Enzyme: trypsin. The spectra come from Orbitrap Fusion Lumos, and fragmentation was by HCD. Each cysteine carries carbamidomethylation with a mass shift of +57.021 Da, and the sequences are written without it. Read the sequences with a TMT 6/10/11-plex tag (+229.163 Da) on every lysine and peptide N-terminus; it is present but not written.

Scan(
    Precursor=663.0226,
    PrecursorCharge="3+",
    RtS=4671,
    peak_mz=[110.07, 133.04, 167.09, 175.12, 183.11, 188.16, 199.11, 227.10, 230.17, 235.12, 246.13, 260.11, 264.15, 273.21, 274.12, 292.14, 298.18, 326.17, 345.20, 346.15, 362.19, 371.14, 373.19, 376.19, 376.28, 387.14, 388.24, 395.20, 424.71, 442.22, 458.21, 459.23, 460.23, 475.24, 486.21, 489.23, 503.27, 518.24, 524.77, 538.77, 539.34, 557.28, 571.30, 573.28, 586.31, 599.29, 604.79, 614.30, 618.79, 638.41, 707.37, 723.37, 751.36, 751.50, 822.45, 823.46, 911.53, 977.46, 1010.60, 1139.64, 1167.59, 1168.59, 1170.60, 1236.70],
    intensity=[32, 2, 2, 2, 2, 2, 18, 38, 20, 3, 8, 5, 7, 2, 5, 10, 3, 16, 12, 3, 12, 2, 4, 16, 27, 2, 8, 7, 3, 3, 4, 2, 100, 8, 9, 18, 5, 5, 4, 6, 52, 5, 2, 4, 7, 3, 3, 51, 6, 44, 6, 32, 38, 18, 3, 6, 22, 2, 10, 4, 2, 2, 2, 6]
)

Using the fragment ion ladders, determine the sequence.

From precursor m/z 663.0226 and charge 3+, the neutral mass comes to 1986.046 Da.

y ladder, starting at 19.018 for water plus a proton, read from the C-terminus:
y1 376.28: +357.26 = K(+229.16)
y2 539.34: +163.06 = Y
y3 638.41: +99.07 = V
y4 751.50: +113.09 = L/I
y5 911.53: +160.03 = C(+57.02)
y6 1010.60: +99.07 = V
y7 1139.64: +129.04 = E
y8 1236.70: +97.06 = P
Last y -> MH+ (whole peptide): 750.35 = an unresolved gap

From a start of one proton (1.007), the b ions read from the N-terminal end:
b1 345.20: +344.19 = D with the terminal +229.16
b2 460.23: +115.03 = D
b3 557.28: +97.05 = P
b4 614.30: +57.02 = G
b5 751.36: +137.06 = H
b7 977.46: +226.10 = a gap, perhaps E + P

With a calculated mass of 1986.029 Da, DDPGHPEVCIVYK is the matched peptide. The mass differences alone cannot distinguish L from I.

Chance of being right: 99%
Assigned peaks: 110.07 = imm. H; 133.04 = imm. C(cam); 199.11 = internal PE-CO; 227.10 = internal PE; 230.17 = whole tag; 235.12 = internal HP; 246.13 = internal CI-CO; 260.11 = internal VC; 274.12 = internal CI; 292.14 = internal PGH; 326.17 = internal PEV; 345.20 = b1; 373.19 = internal VCI; 376.19 = b5++; 376.28 = y1; 424.71 = b6++; 442.22 = b2-H2O; 460.23 = b2; 486.21 = internal PEVC; 489.23 = b7++; 518.24 = internal PGHPE; 538.77 = b8++; 539.34 = y2; 557.28 = b3; 586.31 = a4; 599.29 = internal PEVCI; 614.30 = b4; 618.79 = b9++; 638.41 = y3; 707.37 = y10-NH3++; 723.37 = a5; 751.36 = b5; 751.50 = y4; 911.53 = y5; 977.46 = b7; 1010.60 = y6; 1139.64 = y7; 1236.70 = y8